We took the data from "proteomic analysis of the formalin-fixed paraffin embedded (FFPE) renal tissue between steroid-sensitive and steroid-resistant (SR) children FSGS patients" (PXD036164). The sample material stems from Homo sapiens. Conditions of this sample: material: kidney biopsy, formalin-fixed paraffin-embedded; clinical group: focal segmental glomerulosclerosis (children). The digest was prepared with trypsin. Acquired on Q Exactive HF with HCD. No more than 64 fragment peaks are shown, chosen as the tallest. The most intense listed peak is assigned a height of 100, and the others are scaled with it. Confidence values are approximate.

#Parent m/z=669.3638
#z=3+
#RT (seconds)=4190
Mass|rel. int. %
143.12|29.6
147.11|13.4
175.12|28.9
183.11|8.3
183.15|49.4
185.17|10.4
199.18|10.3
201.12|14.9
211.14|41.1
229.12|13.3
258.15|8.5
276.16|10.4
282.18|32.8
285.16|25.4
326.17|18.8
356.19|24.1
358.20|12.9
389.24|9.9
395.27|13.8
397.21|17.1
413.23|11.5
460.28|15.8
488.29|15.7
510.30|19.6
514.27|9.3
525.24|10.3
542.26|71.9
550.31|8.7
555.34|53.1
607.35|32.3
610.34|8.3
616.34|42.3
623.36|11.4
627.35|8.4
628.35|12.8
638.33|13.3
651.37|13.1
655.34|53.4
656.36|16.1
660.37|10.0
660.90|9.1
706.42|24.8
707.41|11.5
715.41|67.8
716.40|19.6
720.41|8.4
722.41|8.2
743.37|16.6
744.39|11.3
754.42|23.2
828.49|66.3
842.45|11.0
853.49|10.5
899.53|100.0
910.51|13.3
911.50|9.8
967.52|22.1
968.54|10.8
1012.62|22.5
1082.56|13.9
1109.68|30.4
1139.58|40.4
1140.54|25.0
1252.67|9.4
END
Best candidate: [+57.0215]-LNAGEIVIGDGGFVFALEK
Match confidence: 75%
Alternatives: none close
Measured neutral mass: 2005.070 Da
Annotated peaks:
143.12	a1
147.11	y1
258.15	y2-18
276.16	y2
285.16	b2
356.19	b3
389.24	y3
460.28	y4
525.24	b5-17
542.26	b5
607.35	y5
627.35	a6
638.33	b6-17
655.34	b6
706.42	y6
754.42	b7
853.49	y7
910.51	y8
967.52	y9
1082.56	y10
1139.58	y11
1252.67	y12